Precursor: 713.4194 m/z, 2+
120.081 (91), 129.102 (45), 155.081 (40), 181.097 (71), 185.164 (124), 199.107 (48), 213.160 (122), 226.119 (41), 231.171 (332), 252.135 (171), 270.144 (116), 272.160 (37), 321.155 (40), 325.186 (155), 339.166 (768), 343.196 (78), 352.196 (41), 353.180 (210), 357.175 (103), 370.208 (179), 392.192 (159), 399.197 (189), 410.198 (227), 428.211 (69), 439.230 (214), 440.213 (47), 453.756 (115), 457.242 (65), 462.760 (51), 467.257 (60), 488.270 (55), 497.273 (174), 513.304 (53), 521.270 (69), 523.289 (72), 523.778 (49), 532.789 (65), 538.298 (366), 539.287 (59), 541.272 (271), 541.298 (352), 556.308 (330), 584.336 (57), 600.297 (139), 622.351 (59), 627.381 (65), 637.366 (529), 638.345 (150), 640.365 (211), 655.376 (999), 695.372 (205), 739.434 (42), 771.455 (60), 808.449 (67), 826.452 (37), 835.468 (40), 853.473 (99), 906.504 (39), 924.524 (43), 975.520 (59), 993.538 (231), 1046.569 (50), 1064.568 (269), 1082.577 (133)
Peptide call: QAAVSVVPTASALVI
Confidence: 0.99
PTMs: none | Calculated mass: 1424.8239 Da | Precursor error: +0.3 ppm | Matched intensity: 60% | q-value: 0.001 | Organism: Sordaria macrospora | Measured neutral mass: 1424.824 Da
Explained peaks: 655.376 b7; 637.366 b7-H2O; 538.298 b6-H2O; 541.298 int. PTASAL; 231.171 y2; 556.308 b6; 1064.568 b12-H2O; 993.538 b11-H2O; 439.230 b5-H2O; 353.180 b4-NH3; 370.208 b4; 252.135 int. PTA-H2O; 638.345 b7-NH3; 1082.577 b12; 213.160 y2-H2O; 270.144 int. PTA; 357.175 int. PTAS; 853.473 b9; 343.196 int. ASAL; 181.097 int. PT-H2O; 428.211 int. PTASA; 457.242 b5; 627.381 a7; 771.455 y8; 539.287 b6-NH3; 199.107 int. PT; 440.213 b5-NH3; 924.524 b10; 352.196 b4-H2O; 835.468 b9-H2O; 906.504 b10-H2O; 272.160 int. SAL

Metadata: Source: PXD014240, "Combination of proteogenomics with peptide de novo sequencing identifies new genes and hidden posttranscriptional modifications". The origin of the sample is Sordaria macrospora. Experimental condition: strain: R19027 (wild type); genotype: wild type; genome: PRJNA391581; material: mycelium; time: 7 days; medium: BMM liquid medium; method: trypsin digestion, pH 8. Proteins were proteolysed with trypsin.